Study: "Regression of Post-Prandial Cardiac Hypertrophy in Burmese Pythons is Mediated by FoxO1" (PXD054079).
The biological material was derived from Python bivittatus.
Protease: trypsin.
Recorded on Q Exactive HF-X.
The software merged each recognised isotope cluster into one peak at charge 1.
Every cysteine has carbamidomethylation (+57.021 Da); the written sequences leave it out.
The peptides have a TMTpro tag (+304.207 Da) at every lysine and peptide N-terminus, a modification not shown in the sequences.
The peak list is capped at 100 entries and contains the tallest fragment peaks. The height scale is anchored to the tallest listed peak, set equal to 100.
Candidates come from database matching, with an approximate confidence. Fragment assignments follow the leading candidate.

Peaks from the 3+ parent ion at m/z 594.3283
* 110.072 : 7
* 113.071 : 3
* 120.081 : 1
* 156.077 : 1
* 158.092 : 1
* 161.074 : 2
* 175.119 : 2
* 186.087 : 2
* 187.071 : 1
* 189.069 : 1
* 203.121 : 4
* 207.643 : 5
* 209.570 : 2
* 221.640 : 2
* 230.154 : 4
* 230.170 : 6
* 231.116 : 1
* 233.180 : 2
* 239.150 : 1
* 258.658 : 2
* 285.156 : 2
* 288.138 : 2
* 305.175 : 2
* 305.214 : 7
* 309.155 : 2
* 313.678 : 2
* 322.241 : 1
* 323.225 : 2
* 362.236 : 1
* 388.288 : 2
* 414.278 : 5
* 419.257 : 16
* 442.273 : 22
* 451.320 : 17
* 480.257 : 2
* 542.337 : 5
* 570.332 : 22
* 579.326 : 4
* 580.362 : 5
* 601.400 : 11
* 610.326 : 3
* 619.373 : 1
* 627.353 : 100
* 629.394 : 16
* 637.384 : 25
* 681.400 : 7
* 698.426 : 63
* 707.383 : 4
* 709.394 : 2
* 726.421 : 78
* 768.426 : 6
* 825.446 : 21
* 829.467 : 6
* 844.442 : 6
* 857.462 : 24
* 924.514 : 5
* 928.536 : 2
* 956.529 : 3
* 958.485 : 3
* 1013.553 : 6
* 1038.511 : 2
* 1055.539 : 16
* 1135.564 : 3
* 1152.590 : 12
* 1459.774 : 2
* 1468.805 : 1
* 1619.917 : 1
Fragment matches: y1 +R at 175.12, y4 +FGT at 480.26, y5 +V at 579.33, y6 +Q at 707.38, y7 +H at 844.44, y8 +N at 958.49, y9 +P at 1055.54, y10 +P at 1152.59, b1 +G at 362.24, b2 +G at 419.26, b4 +PL at 629.39, y1-17 at 158.09, y9-17 at 1038.51, y10-17 at 1135.56, a4 at 601.40, imm H at 110.07, imm F at 120.08, cleaved tag at 305.21
Best candidate: GGPLPPNHQVFGTR
Confidence in the match: firm
Not ruled out: n/a
Formula: C74[13C]7H126N22[15N]2O21; Mass error: -4.2 ppm; Organism: Python bivittatus; Neutral mass: 1779.963 Da